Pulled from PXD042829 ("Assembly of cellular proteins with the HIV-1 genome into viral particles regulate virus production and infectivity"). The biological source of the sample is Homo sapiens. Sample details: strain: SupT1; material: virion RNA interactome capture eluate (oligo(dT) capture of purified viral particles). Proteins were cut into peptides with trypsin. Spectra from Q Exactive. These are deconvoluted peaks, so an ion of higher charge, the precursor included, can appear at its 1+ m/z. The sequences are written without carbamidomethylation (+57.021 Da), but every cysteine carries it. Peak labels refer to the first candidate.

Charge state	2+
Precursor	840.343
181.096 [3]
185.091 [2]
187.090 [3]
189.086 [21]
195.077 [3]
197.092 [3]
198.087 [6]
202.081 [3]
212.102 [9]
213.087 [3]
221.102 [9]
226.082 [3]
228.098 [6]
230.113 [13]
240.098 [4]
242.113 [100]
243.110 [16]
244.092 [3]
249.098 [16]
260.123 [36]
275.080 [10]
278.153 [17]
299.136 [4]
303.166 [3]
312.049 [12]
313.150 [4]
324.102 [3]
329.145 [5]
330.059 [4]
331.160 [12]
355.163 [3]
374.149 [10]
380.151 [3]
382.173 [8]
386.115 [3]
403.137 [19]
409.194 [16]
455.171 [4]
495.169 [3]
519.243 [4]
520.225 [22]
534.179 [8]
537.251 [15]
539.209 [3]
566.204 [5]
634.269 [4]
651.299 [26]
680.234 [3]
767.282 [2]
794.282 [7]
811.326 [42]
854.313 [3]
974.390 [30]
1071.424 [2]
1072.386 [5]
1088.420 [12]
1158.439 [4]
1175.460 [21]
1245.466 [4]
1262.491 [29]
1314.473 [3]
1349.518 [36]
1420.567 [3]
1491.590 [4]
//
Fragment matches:
b2	189.09
internal-SN	202.08
internal-SAA-H2O	212.10
internal-SAA	230.11
b3-H2O	242.11
internal-NQ	243.11
b3	260.12
internal-CN	275.08
y2	278.15
a4	303.17
b4-H2O	313.15
internal-YC	324.10
b4	331.16
internal-NQM	374.15
internal-CNQ	403.14
y3	409.19
y4-H2O	519.24
y4-NH3	520.23
internal-CNQM	534.18
y4	537.25
internal-YCNQ	566.20
y5-NH3	634.27
y5	651.30
y6	811.33
y7	974.39
y8-NH3	1071.42
y8	1088.42
y9-NH3	1158.44
y9	1175.46
y10-NH3	1245.47
y10	1262.49
y11	1349.52
y12	1420.57
y13	1491.59
Candidates:
1. TSAASSSNYCNQMMK - 0.99
Formula: C65H106N20O26S3
Monoisotopic mass: 1678.6749 Da
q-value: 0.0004
From protein: Ribonuclease pancreatic (RNASE1, P61823)
Location: 43-57
Taxon: Bos taurus
Termini: one end was not made by the enzyme
Order taken from the database: T1-S2, M14-K15